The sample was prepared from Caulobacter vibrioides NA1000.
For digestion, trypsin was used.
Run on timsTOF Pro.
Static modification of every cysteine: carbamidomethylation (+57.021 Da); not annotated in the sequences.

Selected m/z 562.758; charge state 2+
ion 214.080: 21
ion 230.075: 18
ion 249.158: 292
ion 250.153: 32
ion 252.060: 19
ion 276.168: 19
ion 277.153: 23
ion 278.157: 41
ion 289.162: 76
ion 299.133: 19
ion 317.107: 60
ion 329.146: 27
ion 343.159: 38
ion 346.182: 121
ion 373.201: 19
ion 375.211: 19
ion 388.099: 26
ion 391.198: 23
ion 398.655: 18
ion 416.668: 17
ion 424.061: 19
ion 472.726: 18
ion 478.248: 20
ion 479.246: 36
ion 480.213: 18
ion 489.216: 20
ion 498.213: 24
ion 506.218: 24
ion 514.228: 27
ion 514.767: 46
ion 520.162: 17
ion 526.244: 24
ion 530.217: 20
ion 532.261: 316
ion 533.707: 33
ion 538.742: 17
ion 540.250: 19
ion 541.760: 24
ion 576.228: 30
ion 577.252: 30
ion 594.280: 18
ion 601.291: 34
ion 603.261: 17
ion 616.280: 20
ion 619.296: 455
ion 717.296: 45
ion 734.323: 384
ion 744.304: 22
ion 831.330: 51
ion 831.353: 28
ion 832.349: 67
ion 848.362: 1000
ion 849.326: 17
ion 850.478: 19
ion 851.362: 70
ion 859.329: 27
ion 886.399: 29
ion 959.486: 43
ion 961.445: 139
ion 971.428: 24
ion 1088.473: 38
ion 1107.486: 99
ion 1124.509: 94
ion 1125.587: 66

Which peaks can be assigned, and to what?
y3+ at 289.162, y4+ at 346.182, y5+ at 532.261, y6+ at 619.296, y7+ at 734.323, y8+ at 848.362, y9+ at 961.445, b2+ at 277.153, b3+ at 391.198, b4+ at 506.218, y7-NH3+ at 717.296, y8-NH3+ at 831.330, b5-NH3+ at 576.228, a2+ at 249.158, precursor+ at 1124.509, internal ND at 230.075, internal NDS at 317.107, internal LND at 343.159

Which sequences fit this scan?
YLNDSWGGGR, probability 99%

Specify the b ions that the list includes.
b2, b3 and b4.

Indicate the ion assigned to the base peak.
The signal at m/z 848.362 is annotated y8+: the last 8 residues (NDSWGGGR), charge 1+.

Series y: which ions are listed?
y3, y4, y5, y6, y7, y8 and y9.